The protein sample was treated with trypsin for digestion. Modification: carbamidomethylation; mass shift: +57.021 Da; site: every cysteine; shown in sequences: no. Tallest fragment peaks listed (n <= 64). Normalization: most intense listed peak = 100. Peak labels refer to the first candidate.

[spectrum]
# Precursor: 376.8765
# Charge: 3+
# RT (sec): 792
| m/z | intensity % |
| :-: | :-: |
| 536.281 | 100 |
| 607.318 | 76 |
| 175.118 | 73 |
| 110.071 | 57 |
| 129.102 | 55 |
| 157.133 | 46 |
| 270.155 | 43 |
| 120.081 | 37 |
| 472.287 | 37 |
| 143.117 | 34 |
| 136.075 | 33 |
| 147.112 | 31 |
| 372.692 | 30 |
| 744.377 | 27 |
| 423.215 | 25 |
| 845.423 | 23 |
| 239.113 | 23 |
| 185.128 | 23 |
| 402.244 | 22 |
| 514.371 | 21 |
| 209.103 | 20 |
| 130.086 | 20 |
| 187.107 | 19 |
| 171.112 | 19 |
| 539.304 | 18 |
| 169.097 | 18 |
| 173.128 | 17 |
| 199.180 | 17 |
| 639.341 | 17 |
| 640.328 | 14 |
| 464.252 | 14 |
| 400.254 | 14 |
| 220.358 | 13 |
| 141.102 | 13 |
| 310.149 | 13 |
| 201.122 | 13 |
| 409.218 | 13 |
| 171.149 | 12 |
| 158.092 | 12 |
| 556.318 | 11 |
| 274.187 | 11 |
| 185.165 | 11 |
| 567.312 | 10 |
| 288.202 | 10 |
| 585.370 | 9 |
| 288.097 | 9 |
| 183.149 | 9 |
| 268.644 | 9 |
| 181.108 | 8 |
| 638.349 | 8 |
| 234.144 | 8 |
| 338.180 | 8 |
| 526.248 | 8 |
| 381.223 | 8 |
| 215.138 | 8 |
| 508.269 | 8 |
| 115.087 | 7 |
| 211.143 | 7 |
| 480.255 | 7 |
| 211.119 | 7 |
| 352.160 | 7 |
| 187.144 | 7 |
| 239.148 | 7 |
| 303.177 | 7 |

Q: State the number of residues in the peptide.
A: A total of 10 residues.

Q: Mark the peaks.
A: 536.281 = y4, 607.318 = y5, 175.118 = y1, 110.071 = immonium H, 157.133 = a2, 143.117 = internal AV-CO, 136.075 = immonium Y, 372.692 = y6++, 744.377 = y6, 423.215 = y7++, 845.423 = y7, 239.113 = internal TH, 185.128 = b2, 209.103 = internal HA, 171.112 = internal AV, 169.097 = internal AP, 173.128 = internal VT-CO, 141.102 = internal AP-CO, 310.149 = internal THA, 201.122 = internal VT, 409.218 = internal AVTH, 158.092 = y1-NH3, 268.644 = y4++, 181.108 = internal HA-CO, 338.180 = internal VTH, 508.269 = y9++, 211.119 = internal TH-CO

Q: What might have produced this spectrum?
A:
1. IAVTHAPYTR [99%]

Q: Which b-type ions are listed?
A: b2.

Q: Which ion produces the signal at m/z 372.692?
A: The peak at m/z 372.692 is assigned to y6++, which represents the last 6 residues (HAPYTR), charge 2+.

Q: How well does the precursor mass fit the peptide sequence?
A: Since the calculated m/z is 376.8769, the error works out to -0.9 ppm.

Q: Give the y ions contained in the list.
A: y1, y4, y5, y6, y7 and y9.